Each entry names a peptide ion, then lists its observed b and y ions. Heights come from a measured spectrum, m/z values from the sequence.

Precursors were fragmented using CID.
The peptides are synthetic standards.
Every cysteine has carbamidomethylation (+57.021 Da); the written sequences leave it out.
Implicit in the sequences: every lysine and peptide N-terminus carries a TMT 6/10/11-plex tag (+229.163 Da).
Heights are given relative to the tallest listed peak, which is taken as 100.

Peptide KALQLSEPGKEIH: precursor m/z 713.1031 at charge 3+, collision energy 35
    269.161 = 4 [y2]
    294.218 = 1 [b1^2+]
    329.736 = 4 [b2^2+]
    378.234 = 2 [y4^2+]
    386.278 = 10 [b3^2+]
    450.308 = 30 [b4^2+]
    455.271 = 46 [y6^2+]
    506.850 = 31 [b5^2+]
    550.366 = 15 [b6^2+]
    563.309 = 4 [y8^2+]
    587.428 = 6 [b1]
    614.887 = 75 [b7^2+]
    619.851 = 2 [y9^2+]
    658.465 = 5 [b2]
    663.413 = 10 [b8^2+]
    683.880 = 4 [y10^2+]
    691.924 = 41 [b9^2+]
    740.422 = 1 [y11^2+]
    755.461 = 11 [y4]
    771.549 = 5 [b3]
    775.941 = 1 [y12^2+]
    812.483 = 6 [y5]
    870.553 = 11 [b10^2+]
    899.608 = 10 [b4]
    909.536 = 58 [y6]
    935.074 = 62 [b11^2+]
    991.616 = 100 [b12^2+]
    1012.692 = 6 [b5]
    1038.578 = 4 [y7]
    1099.724 = 5 [b6]
    1125.610 = 9 [y8]
    1228.767 = 22 [b7]
    1238.694 = 4 [y9]

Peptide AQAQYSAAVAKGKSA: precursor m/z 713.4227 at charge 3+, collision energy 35
    301.207 = 22 [b1]
    429.266 = 29 [b2]
    500.303 = 20 [b3]
    591.366 = 9 [y4]
    628.362 = 51 [b4]
    630.906 = 100 [y9^2+]
    674.422 = 42 [y10^2+]
    755.953 = 44 [y11^2+]
    774.451 = 9 [b11^2+]
    791.425 = 27 [b5]
    819.983 = 38 [y12^2+]
    855.501 = 73 [y13^2+]
    878.457 = 18 [b6]
    919.530 = 78 [y14^2+]
    948.624 = 7 [y5]
    949.494 = 20 [b7]
    981.591 = 22 [b13^2+]
    1019.661 = 40 [y6]
    1020.531 = 40 [b8]
    1118.730 = 13 [y7]
    1119.600 = 27 [b9]
    1189.767 = 13 [y8]
    1190.637 = 13 [b10]
    1260.804 = 4 [y9]
    1347.836 = 4 [y10]
    1510.899 = 2 [y11]

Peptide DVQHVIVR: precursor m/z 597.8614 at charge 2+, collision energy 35
    175.119 = 14 [y1]
    274.187 = 4 [y2]
    312.203 = 2 [y5^2+]
    345.197 = 45 [b1]
    355.195 = 93 [b4^2+]
    376.232 = 1 [y6^2+]
    387.271 = 10 [y3]
    404.729 = 100 [b5^2+]
    425.767 = 3 [y7^2+]
    444.266 = 18 [b2]
    461.271 = 57 [b6^2+]
    486.340 = 12 [y4]
    510.806 = 18 [b7^2+]
    572.324 = 61 [b3]
    623.399 = 32 [y5]
    709.383 = 48 [b4]
    751.457 = 35 [y6]
    808.451 = 43 [b5]
    850.526 = 72 [y7]
    921.536 = 52 [b6]
    1020.604 = 46 [b7]

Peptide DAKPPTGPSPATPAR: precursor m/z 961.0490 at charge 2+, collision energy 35
    343.209 = 2 [y3]
    345.197 = 4 [b1]
    416.234 = 2 [b2]
    574.807 = 5 [y12^2+]
    612.346 = 4 [y6]
    655.379 = 1 [b9^2+]
    739.424 = 2 [b11^2+]
    753.435 = 4 [y13^2+]
    773.492 = 51 [b3]
    788.954 = 100 [y14^2+]
    796.431 = 3 [y8]
    853.453 = 6 [y9]
    870.545 = 2 [b4]
    873.993 = 2 [b14^2+]
    1051.553 = 5 [y11]
    1068.645 = 2 [b6]
    1125.667 = 2 [b7]
    1148.606 = 83 [y12]
    1309.752 = 2 [b9]
    1477.842 = 1 [b11]
    1505.864 = 3 [y13]
    1576.901 = 6 [y14]
    1578.889 = 2 [b12]
    1746.979 = 3 [b14]

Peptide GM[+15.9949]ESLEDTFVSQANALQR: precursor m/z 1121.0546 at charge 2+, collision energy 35
    416.262 = 3 [y3]
    487.299 = 3 [y4]
    563.270 = 4 [b3]
    601.342 = 5 [y5]
    650.302 = 2 [b4]
    672.379 = 10 [y6]
    675.344 = 1 [y12^2+]
    763.386 = 4 [b5]
    800.437 = 7 [y7]
    887.469 = 25 [y8]
    892.428 = 10 [b6]
    977.962 = 1 [y17^2+]
    986.538 = 13 [y9]
    1007.455 = 45 [b7]
    1108.503 = 2 [b8]
    1133.606 = 11 [y10]
    1234.654 = 100 [y11]
    1255.571 = 7 [b9]
    1349.681 = 23 [y12]
    1354.640 = 16 [b10]
    1441.672 = 2 [b11]
    1478.723 = 13 [y13]
    1569.730 = 5 [b12]
    1591.807 = 4 [y14]
    1640.768 = 3 [b13]
    1678.839 = 14 [y15]
    1754.810 = 3 [b14]
    1807.882 = 2 [y16]
    1825.848 = 2 [b15]
    1938.932 = 2 [b16]

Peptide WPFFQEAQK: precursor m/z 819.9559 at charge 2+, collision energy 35
    376.276 = 11 [y1]
    416.250 = 42 [b1]
    416.740 = 5 [y5^2+]
    504.334 = 10 [y2]
    575.371 = 19 [y3]
    612.335 = 10 [y8^2+]
    660.371 = 6 [b3]
    704.414 = 11 [y4]
    807.439 = 5 [b4]
    832.473 = 5 [y5]
    935.498 = 4 [b5]
    979.541 = 10 [y6]
    1064.540 = 11 [b6]
    1126.609 = 3 [y7]
    1135.577 = 4 [b7]
    1223.662 = 100 [y8]
    1263.636 = 5 [b8]

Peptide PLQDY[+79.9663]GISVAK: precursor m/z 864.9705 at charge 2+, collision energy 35
    376.276 = 31 [y1]
    440.307 = 26 [b2]
    447.313 = 40 [y2]
    546.381 = 16 [y3]
    568.366 = 26 [b3]
    633.413 = 36 [y4]
    645.321 = 1 [y9^2+]
    683.393 = 100 [b4]
    701.863 = 2 [y10^2+]
    746.497 = 7 [y5]
    803.519 = 14 [y6]
    926.422 = 10 [b5]
    983.444 = 8 [b6]
    1046.548 = 66 [y7]
    1096.528 = 27 [b7]
    1161.575 = 25 [y8]
    1183.560 = 3 [b8]
    1282.628 = 9 [b9]
    1353.665 = 29 [b10]
    1402.718 = 8 [y10]